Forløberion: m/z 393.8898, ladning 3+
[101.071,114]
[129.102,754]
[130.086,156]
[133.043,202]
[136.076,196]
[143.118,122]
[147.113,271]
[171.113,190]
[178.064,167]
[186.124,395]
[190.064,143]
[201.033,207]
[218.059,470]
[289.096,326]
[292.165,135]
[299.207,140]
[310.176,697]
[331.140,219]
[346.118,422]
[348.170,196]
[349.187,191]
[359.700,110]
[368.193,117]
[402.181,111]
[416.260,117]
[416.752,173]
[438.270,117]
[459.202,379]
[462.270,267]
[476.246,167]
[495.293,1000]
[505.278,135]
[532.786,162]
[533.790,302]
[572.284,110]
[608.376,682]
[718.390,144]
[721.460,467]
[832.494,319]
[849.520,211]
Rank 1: LGC[Carbamidomethyl]QLLGKYK
How sure: 99%
Mods: carbamidomethylation on C3 | Elemental formula: C53H90N14O14S | Monoisotopic mass: 1178.6482 Da | Precursor error: -0.5 ppm | Backbone bonds with an ion: 9 of 9 | Residues whose order the peaks leave open: none
Fragment assignments: 101.071 imm. Q, 129.102 y1-18, 130.086 y1-17, 133.043 imm. C(cam), 136.076 imm. Y, 143.118 a2, 147.113 y1, 171.113 b2, 186.124 internal-GK, 190.064 internal-GC[Carbamidomethyl]-28, 218.059 internal-GC[Carbamidomethyl], 289.096 internal-C[Carbamidomethyl]Q, 292.165 y2-18, 299.207 internal-LGK, 310.176 y2, 331.140 b3, 346.118 internal-GC[Carbamidomethyl]Q, 349.187 internal-GKY, 402.181 internal-C[Carbamidomethyl]QL, 416.752 y7-17^2, 438.270 y3, 459.202 b4, 462.270 internal-LGKY, 495.293 y4, 505.278 y8^2, 533.790 y9^2, 572.284 b5, 608.376 y5, 721.460 y6, 832.494 y7-17, 849.520 y7

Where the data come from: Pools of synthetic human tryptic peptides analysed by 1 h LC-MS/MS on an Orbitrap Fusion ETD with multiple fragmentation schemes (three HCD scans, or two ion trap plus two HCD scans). Experimental condition: run type: standard. Acquired with HCD fragmentation. These are synthetic peptides, not a digest.